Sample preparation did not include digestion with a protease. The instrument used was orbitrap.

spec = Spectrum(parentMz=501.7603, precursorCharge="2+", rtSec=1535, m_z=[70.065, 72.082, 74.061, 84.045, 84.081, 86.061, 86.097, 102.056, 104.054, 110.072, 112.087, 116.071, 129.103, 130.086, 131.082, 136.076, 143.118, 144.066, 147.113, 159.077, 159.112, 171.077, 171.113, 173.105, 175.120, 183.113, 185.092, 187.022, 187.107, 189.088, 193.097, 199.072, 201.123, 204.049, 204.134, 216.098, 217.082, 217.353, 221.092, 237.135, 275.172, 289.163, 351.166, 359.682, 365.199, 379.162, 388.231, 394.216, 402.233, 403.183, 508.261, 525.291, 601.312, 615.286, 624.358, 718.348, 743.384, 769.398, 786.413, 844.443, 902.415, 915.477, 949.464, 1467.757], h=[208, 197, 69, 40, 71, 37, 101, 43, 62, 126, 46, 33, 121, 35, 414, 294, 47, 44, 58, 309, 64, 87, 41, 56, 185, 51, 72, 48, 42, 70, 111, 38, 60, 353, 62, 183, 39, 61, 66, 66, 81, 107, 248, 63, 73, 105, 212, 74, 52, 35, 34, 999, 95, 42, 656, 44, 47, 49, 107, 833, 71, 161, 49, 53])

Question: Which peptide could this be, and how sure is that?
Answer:
1) SAGYVHVNR [99%]

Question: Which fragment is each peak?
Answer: [(72.082, "V immonium"), (110.072, "H immonium"), (112.087, "R-NH3 immonium"), (131.082, "a(2)"), (136.076, "Y immonium"), (159.077, "b(2)"), (175.120, "y(1)"), (193.097, "int GY-CO"), (216.098, "b(3)"), (221.092, "int GY"), (237.135, "int VH"), (289.163, "y(2)"), (351.166, "a(4)"), (379.162, "b(4)"), (388.231, "y(3)"), (394.216, "y(6) 2+"), (508.261, "y(4)-NH3"), (525.291, "y(4)"), (615.286, "b(6)"), (624.358, "y(5)"), (844.443, "y(7)"), (915.477, "y(8)")]

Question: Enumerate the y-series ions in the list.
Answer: y1, y2, y3, y4, y5, y6, y7 and y8.

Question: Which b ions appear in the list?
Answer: b2, b3, b4 and b6.

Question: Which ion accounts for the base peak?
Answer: m/z 525.291 = y(4); the last 4 residues (HVNR), charge 1+.

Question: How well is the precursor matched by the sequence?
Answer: Compared with the calculated m/z (501.7594), the error amounts to +1.8 ppm.